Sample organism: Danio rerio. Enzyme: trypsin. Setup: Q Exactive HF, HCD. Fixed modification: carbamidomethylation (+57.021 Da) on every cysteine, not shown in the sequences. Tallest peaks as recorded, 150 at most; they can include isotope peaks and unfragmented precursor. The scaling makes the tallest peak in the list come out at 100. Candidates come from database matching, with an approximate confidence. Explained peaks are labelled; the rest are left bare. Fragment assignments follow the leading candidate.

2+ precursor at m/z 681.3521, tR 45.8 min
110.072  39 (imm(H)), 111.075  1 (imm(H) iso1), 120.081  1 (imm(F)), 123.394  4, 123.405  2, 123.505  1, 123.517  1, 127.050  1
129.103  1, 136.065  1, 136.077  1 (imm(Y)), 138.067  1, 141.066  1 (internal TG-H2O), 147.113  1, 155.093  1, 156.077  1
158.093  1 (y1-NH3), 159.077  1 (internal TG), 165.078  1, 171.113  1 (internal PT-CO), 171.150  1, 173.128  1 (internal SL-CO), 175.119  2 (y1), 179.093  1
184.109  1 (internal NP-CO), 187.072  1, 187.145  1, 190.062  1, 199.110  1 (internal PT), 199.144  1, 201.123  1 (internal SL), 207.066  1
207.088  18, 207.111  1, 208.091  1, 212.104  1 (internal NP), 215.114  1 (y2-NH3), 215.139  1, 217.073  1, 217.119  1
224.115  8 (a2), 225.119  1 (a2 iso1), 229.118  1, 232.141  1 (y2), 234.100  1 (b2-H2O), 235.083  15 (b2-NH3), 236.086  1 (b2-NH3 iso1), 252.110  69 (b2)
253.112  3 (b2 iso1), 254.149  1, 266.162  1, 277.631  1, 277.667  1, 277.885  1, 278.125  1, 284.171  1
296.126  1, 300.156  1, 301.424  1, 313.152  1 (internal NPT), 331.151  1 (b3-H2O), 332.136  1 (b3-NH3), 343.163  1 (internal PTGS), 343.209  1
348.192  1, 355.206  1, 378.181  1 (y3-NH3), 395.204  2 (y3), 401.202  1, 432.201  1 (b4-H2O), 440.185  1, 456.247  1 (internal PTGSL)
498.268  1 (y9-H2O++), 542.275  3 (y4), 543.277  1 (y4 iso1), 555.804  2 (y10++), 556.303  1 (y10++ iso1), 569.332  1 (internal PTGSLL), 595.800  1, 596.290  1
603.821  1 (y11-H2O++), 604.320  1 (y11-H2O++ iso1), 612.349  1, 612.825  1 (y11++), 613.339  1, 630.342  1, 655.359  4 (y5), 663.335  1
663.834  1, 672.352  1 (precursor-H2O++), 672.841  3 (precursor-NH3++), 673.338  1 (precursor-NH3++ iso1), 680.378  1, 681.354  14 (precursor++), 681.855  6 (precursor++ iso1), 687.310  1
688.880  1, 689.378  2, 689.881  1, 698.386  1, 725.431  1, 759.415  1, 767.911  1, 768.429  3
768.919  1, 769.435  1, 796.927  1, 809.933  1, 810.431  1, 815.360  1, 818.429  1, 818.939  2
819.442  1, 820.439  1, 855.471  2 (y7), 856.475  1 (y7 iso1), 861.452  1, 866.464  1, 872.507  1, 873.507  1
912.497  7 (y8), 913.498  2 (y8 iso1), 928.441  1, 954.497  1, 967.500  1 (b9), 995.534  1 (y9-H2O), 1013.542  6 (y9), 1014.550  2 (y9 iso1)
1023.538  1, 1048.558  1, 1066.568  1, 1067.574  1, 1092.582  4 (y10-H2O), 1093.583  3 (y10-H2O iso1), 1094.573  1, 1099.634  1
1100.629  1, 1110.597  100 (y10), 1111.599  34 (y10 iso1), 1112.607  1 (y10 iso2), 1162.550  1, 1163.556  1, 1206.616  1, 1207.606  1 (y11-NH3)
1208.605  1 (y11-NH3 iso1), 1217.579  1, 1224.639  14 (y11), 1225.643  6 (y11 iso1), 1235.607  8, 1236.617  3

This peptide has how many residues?
Peptide length = 12 residues.

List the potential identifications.
HNPTGSLLFYGR
Assignment confidence: 0.99